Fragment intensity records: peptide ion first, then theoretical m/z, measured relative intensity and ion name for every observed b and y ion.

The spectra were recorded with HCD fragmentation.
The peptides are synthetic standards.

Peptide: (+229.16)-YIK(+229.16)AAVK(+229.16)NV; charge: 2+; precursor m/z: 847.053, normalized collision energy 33
* 1300.8717:140 (y8)
* 1187.7876:210 (y7)
* 1104.7181:250 (b6)
* 1005.6497:180 (b5)
* 934.6126:180 (b4)
* 863.5755:370 (b3)
* 830.5297:410 (y6)
* 788.5131:910 (b8 2+)
* 759.4926:260 (y5)
* 731.4916:1000 (b7 2+)
* 688.4555:170 (y4)
* 650.9395:330 (y8 2+)
* 594.3975:150 (y7 2+)
* 589.3871:370 (y3)
* 552.8627:50 (b6 2+)
* 506.3176:280 (b2)
* 503.3285:50 (b5 2+)
* 393.2336:390 (b1)

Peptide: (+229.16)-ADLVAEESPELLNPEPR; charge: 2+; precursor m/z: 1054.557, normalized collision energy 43
* 1692.8802:20 (y15)
* 1579.7963:10 (y14)
* 1480.7278:50 (y13)
* 1409.6907:20 (y12)
* 1280.6481:30 (y11)
* 1270.6365:30 (b10)
* 1151.6055:60 (y10)
* 1064.5735:60 (y9)
* 1044.5410:80 (b8)
* 957.5090:90 (b7)
* 838.4781:70 (y7)
* 828.4664:120 (b6)
* 725.3940:30 (y6)
* 699.4238:150 (b5)
* 628.3867:270 (b4)
* 612.3100:40 (y5)
* 529.3184:380 (b3)
* 498.2671:120 (y4)
* 416.2343:1000 (b2)
* 301.2073:130 (b1)
* 272.1717:570 (y2)
* 175.1190:130 (y1)

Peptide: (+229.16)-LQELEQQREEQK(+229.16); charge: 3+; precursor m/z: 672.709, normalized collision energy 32
* 1098.5992:59 (b7)
* 970.5406:177 (b6)
* 842.4821:706 (b5)
* 837.4365:765 (y11 2+)
* 820.9257:177 (b11 2+)
* 773.4072:235 (y10 2+)
* 762.4195:412 (y4)
* 756.8964:471 (b10 2+)
* 713.4395:471 (b4)
* 708.8859:647 (y9 2+)
* 692.3751:177 (b9 2+)
* 652.3438:118 (y8 2+)
* 633.3769:353 (y3)
* 627.8538:294 (b8 2+)
* 600.3555:647 (b3)
* 587.8225:1000 (y7 2+)
* 523.7932:118 (y6 2+)
* 504.3343:588 (y2)
* 471.3128:235 (b2)
* 459.7639:118 (y5 2+)
* 376.2757:412 (y1)
* 343.2543:471 (b1)

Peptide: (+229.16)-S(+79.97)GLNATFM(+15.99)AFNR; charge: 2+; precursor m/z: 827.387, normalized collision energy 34
* 1257.6045:130 (y11)
* 1087.4989:120 (y9)
* 1000.4702:110 (b7)
* 973.4560:160 (y8)
* 853.4018:160 (b6)
* 801.3712:90 (y6)
* 752.3541:340 (b5)
* 681.3170:400 (b4)
* 567.2741:370 (b3)
* 507.2674:470 (y4)
* 454.1900:140 (b2)
* 436.2303:230 (y3)
* 397.1686:720 (b1)
* 289.1619:260 (y2)
* 175.1190:1000 (y1)

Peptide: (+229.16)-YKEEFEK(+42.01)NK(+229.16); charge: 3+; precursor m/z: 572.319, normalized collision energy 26
* 1055.5247:100 (b6)
* 936.5352:80 (y5)
* 926.4821:130 (b5)
* 789.4668:230 (y4)
* 779.4137:320 (b4)
* 660.4242:420 (y3)
* 650.3711:180 (b3)
* 613.3187:110 (b7 2+)
* 528.2660:40 (b6 2+)
* 521.3285:200 (b2)
* 490.3187:1000 (y2)
* 468.7712:120 (y5 2+)
* 463.7447:70 (b5 2+)
* 395.2370:60 (y4 2+)
* 390.2105:110 (b4 2+)
* 376.2757:420 (y1)
* 330.7157:230 (y3 2+)
* 325.6892:70 (b3 2+)
* 261.1679:10 (b2 2+)

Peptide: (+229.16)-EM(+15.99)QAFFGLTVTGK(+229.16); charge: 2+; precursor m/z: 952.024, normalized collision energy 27
* 1470.7500:91 (b11)
* 1369.7024:182 (b10)
* 1269.7405:182 (y10)
* 1198.7034:364 (y9)
* 1169.5863:273 (b8)
* 1056.5022:91 (b7)
* 1051.6349:545 (y8)
* 999.4807:545 (b6)
* 904.5665:1000 (y7)
* 852.4123:455 (b5)
* 847.5450:182 (y6)
* 734.4610:727 (y5)
* 705.3439:455 (b4)
* 634.3068:273 (b3)
* 633.4133:364 (y4)
* 534.3448:818 (y3)
* 506.2482:182 (b2)
* 433.2972:727 (y2)
* 376.2757:455 (y1)
* 359.2128:455 (b1)

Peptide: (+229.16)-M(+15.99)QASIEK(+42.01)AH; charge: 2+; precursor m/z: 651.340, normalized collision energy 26
* 1146.6027:440 (b8)
* 1075.5656:160 (b7)
* 925.4738:30 (y8)
* 905.4600:140 (b6)
* 776.4174:90 (b5)
* 726.3781:20 (y6)
* 663.3333:50 (b4)
* 639.3461:20 (y5)
* 576.3013:40 (b3)
* 573.8049:60 (b8 2+)
* 538.2864:130 (b7 2+)
* 526.2620:70 (y4)
* 505.2642:20 (b2)
* 397.2194:130 (y3)
* 377.2056:30 (b1)
* 227.1139:310 (y2)
* 156.0768:1000 (y1)

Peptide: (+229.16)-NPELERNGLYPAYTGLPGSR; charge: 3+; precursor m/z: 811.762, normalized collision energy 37
* 1465.7434:40 (y14)
* 1181.5950:50 (y11)
* 1139.6007:170 (b8)
* 1130.0840:40 (b19 2+)
* 1045.5369:180 (y19 2+)
* 1018.5316:180 (y10)
* 1009.5309:30 (b16 2+)
* 952.9888:120 (b15 2+)
* 932.4892:70 (y17 2+)
* 921.4789:50 (y9)
* 873.9543:30 (b13 2+)
* 850.4418:60 (y8)
* 812.4351:1000 (b5)
* 792.4226:90 (b12 2+)
* 733.3754:40 (y14 2+)
* 708.3777:100 (b10 2+)
* 687.3784:70 (y7)
* 683.3926:50 (b4)
* 626.8460:70 (b9 2+)
* 586.3307:30 (y6)
* 570.3085:80 (b3)
* 509.7694:40 (y10 2+)
* 484.7718:40 (b6 2+)
* 416.2252:110 (y4)
* 344.2131:200 (b1)
* 175.1190:160 (y1)

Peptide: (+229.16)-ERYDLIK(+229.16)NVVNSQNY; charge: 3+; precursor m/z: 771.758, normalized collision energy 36
* 1066.5968:50 (b14 2+)
* 1019.5723:40 (b6)
* 1009.5754:110 (b13 2+)
* 945.5461:170 (b12 2+)
* 906.4882:50 (b5)
* 902.0301:450 (b11 2+)
* 845.0086:320 (b10 2+)
* 795.4744:510 (b9 2+)
* 793.4042:250 (b4)
* 745.9402:800 (b8 2+)
* 688.9188:220 (b7 2+)
* 678.3773:20 (b3)
* 515.3139:70 (b2)
* 510.2898:60 (b6 2+)
* 453.7478:70 (b5 2+)
* 424.1827:20 (y3)
* 397.2057:1000 (b4 2+)
* 359.2128:80 (b1)
* 339.6923:30 (b3 2+)
* 296.1241:200 (y2)
* 258.1606:110 (b2 2+)
* 182.0812:230 (y1)

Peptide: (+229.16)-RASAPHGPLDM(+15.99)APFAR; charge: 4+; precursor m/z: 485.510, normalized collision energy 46
* 906.5107:40 (b7)
* 849.4893:80 (b6)
* 712.4304:100 (b5)
* 708.3497:20 (y6)
* 616.3409:180 (b10 2+)
* 615.3776:380 (b4)
* 561.3143:210 (y5)
* 558.8274:40 (b9 2+)
* 544.3405:80 (b3)
* 502.2854:60 (b8 2+)
* 490.2773:680 (y4)
* 457.3084:10 (b2)
* 453.7590:830 (b7 2+)
* 425.2483:460 (b6 2+)
* 393.2245:280 (y3)
* 386.2713:50 (b1)
* 372.8874:10 (b9 3+)
* 356.7188:1000 (b5 2+)
* 335.1927:50 (b8 3+)
* 308.1924:420 (b4 2+)
* 302.8418:200 (b7 3+)
* 283.8346:320 (b6 3+)
* 272.6739:80 (b3 2+)
* 246.1561:120 (y2)
* 245.6423:90 (y4 2+)
* 193.6393:40 (b1 2+)
* 175.1190:470 (y1)

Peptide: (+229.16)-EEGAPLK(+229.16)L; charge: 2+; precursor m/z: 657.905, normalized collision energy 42
* 956.5978:116 (y7)
* 826.4508:209 (b6)
* 770.5338:81 (y5)
* 713.3668:140 (b5)
* 699.4966:814 (y4)
* 616.3140:1000 (b4)
* 602.4438:58 (y3)
* 592.3580:163 (b7 2+)
* 545.2769:640 (b3)
* 489.3598:384 (y2)
* 488.2554:465 (b2)
* 359.2128:523 (b1)
* 132.1019:23 (y1)

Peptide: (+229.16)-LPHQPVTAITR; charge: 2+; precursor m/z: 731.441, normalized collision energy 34
* 1287.7622:20 (b10)
* 1119.6270:1000 (y10)
* 1022.5742:60 (y9)
* 901.5457:20 (b6)
* 885.5153:170 (y8)
* 757.4567:450 (y7)
* 705.4245:150 (b4)
* 593.8609:30 (b9 2+)
* 577.3660:80 (b3)
* 561.3355:30 (y5)
* 560.3171:150 (y10 2+)
* 537.3189:50 (b8 2+)
* 511.7907:50 (y9 2+)
* 501.8003:20 (b7 2+)
* 460.2878:10 (y4)
* 451.2765:40 (b6 2+)
* 443.2613:20 (y8 2+)
* 440.3070:30 (b2)
* 401.7423:10 (b5 2+)
* 343.2543:850 (b1)
* 276.1666:20 (y2)
* 175.1190:110 (y1)

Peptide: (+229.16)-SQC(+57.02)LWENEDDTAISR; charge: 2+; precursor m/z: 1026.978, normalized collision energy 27
* 1791.8057:10 (b13)
* 1608.6959:40 (y13)
* 1506.6368:120 (b10)
* 1448.6652:20 (y12)
* 1391.6099:110 (b9)
* 1335.5812:100 (y11)
* 1276.5830:40 (b8)
* 1149.5018:100 (y10)
* 1147.5404:40 (b7)
* 1033.4974:200 (b6)
* 1020.4592:190 (y9)
* 906.4163:50 (y8)
* 904.4548:190 (b5)
* 804.8516:40 (y13 2+)
* 777.3737:120 (y7)
* 718.3755:290 (b4)
* 662.3468:490 (y6)
* 605.2914:210 (b3)
* 547.3198:1000 (y5)
* 446.2722:110 (y4)
* 445.2608:220 (b2)
* 375.2350:60 (y3)
* 317.2022:210 (b1)
* 262.1510:140 (y2)
* 175.1190:250 (y1)

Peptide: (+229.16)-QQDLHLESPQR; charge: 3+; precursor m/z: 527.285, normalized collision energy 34
* 866.4479:60 (y7)
* 851.4573:30 (b5)
* 729.3890:610 (y6)
* 714.3984:540 (b4)
* 703.3673:20 (b10 2+)
* 616.3049:550 (y5)
* 601.3143:1000 (b3)
* 590.8116:90 (b8 2+)
* 547.2956:130 (b7 2+)
* 490.2696:430 (y8 2+)
* 487.2623:370 (y4)
* 486.2874:50 (b2)
* 482.7743:120 (b6 2+)
* 433.7276:520 (y7 2+)
* 426.2323:750 (b5 2+)
* 400.2303:110 (y3)
* 358.2288:60 (b1)
* 175.1190:150 (y1)